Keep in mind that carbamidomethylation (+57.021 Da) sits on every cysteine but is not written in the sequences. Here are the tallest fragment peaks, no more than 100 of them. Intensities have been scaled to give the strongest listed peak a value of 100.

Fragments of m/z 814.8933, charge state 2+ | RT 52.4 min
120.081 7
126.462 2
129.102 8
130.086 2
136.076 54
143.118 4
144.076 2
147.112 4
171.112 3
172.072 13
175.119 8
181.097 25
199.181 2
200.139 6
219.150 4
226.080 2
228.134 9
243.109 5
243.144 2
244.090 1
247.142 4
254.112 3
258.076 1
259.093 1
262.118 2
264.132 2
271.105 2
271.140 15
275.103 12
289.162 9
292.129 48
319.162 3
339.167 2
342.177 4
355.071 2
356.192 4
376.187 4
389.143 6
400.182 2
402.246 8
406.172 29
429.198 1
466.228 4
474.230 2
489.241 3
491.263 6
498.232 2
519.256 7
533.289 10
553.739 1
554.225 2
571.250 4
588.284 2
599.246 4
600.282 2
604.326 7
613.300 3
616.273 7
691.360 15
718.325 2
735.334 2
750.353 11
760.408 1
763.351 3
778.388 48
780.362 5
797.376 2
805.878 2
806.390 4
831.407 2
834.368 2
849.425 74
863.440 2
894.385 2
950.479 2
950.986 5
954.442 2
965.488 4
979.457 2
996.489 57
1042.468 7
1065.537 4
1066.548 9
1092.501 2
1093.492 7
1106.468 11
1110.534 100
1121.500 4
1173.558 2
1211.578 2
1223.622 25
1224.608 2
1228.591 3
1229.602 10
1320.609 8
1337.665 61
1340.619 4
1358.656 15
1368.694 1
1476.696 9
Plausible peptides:
1. YQNLNFASSAMINR: 99%
Matched intensity: 70%
Bonds covered: 12 of 13
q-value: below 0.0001
Source protein: Glycoside hydrolase family 2 protein (SMACR_00262, A0A8S9A1G0)
Location: 100-113
Residues whose order the peaks leave open: Y1-Q2
Identified fragments: 1110.534: y10 | 849.425: y8 | 1337.665: y12 | 996.489: y9 | 136.076: imm(Y) | 292.129: b2 | 778.388: y7 | 406.172: b3 | 1223.622: y11 | 691.360: y6 | 275.103: b2-NH3 | 533.289: y4 | 289.162: y2 | 228.134: internal NL | 175.119: y1 | 402.246: y3 | 604.326: y5 | 120.081: imm(F) | 519.256: b4 | 616.273: b5-NH3 | 200.139: internal NL-CO | 389.143: b3-NH3 | 491.263: a4 | 780.362: b6 | 243.109: internal QN | 356.192: internal QNL | 806.390: parent-NH3++ | 1340.619: b12 | 342.177: internal NLN | 262.118: internal NF | 264.132: a2 | 831.407: y8-H2O

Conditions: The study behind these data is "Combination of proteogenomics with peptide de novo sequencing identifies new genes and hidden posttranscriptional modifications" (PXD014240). The sample comes from Sordaria macrospora. Experimental condition: strain: R19027 (wild type); genotype: wild type; genome: PRJNA391581; material: mycelium; time: 7 days; medium: BMM liquid medium; method: trypsin digestion, pH 8. Digestion was done with trypsin.